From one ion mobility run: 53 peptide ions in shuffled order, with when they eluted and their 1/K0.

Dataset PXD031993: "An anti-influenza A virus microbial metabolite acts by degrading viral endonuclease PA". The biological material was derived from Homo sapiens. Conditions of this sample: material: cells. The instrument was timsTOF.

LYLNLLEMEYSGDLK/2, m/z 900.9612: 80.6 min, 1/K0 1.133
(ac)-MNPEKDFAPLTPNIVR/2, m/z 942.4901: 69.3 min, 1/K0 1.152
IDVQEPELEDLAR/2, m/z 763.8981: 53.5 min, 1/K0 1.026
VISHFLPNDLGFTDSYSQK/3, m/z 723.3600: 60.1 min, 1/K0 0.901
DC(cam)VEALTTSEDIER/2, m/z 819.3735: 38.1 min, 1/K0 1.061
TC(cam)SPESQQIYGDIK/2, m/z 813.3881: 29.8 min, 1/K0 1.067
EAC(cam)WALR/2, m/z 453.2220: 30.0 min, 1/K0 0.792
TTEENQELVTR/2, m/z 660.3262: 13.5 min, 1/K0 0.947
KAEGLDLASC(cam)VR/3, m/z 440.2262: 28.2 min, 1/K0 0.773
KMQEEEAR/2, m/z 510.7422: 4.3 min, 1/K0 0.851
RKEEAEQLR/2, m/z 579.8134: 6.8 min, 1/K0 0.900
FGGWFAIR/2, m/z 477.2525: 63.9 min, 1/K0 0.809
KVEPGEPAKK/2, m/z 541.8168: 5.0 min, 1/K0 0.860
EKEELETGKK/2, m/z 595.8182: 6.5 min, 1/K0 0.902
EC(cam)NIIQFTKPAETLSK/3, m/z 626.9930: 45.9 min, 1/K0 0.913
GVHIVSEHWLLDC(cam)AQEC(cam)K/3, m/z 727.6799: 47.3 min, 1/K0 0.977
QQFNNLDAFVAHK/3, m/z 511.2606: 42.1 min, 1/K0 0.817
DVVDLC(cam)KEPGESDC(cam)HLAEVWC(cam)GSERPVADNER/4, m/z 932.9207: 48.0 min, 1/K0 1.084
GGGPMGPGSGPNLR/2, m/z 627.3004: 22.2 min, 1/K0 0.936
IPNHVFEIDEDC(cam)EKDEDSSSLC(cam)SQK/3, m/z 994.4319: 36.2 min, 1/K0 1.031
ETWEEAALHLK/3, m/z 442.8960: 48.8 min, 1/K0 0.787
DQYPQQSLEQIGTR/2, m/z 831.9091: 36.4 min, 1/K0 1.079
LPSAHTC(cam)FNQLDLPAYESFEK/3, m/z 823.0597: 61.3 min, 1/K0 0.955
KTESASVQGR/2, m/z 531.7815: 4.7 min, 1/K0 0.852
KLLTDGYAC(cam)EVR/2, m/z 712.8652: 26.7 min, 1/K0 0.977
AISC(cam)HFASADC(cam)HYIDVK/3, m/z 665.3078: 31.8 min, 1/K0 0.945
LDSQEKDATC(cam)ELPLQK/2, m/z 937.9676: 27.9 min, 1/K0 1.165
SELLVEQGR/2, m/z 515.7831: 23.1 min, 1/K0 0.861
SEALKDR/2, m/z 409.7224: 4.6 min, 1/K0 0.775
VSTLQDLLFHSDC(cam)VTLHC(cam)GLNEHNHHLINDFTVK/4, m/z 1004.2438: 63.9 min, 1/K0 1.143
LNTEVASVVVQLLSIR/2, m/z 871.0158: 89.8 min, 1/K0 1.133
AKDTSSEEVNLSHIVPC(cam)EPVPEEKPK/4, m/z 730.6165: 40.0 min, 1/K0 0.967
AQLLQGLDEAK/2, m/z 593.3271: 39.3 min, 1/K0 0.937
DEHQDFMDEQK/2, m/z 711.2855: 15.2 min, 1/K0 0.974
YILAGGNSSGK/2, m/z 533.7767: 16.7 min, 1/K0 0.876
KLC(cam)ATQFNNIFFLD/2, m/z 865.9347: 80.3 min, 1/K0 1.104
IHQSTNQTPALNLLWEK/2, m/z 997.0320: 55.6 min, 1/K0 1.204
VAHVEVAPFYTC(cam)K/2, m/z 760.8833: 36.6 min, 1/K0 1.053
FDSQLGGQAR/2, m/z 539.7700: 15.6 min, 1/K0 0.876
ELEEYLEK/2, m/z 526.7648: 31.4 min, 1/K0 0.880
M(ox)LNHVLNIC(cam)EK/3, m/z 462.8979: 26.4 min, 1/K0 0.780
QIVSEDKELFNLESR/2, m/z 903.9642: 46.2 min, 1/K0 1.141
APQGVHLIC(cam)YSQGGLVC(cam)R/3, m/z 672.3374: 42.6 min, 1/K0 0.870
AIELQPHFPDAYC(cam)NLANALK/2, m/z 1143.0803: 70.0 min, 1/K0 1.288
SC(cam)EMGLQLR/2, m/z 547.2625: 33.1 min, 1/K0 0.885
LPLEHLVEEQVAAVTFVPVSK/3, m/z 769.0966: 80.9 min, 1/K0 0.925
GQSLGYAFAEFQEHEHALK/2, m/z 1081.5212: 52.8 min, 1/K0 1.309
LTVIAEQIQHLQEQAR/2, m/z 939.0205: 53.3 min, 1/K0 1.214
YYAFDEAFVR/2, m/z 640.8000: 56.7 min, 1/K0 0.961
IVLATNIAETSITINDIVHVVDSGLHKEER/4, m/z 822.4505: 85.9 min, 1/K0 1.043
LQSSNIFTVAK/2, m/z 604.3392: 40.8 min, 1/K0 0.934
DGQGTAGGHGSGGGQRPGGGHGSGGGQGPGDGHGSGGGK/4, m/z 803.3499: 6.4 min, 1/K0 0.968
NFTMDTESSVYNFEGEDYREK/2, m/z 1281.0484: 49.7 min, 1/K0 1.341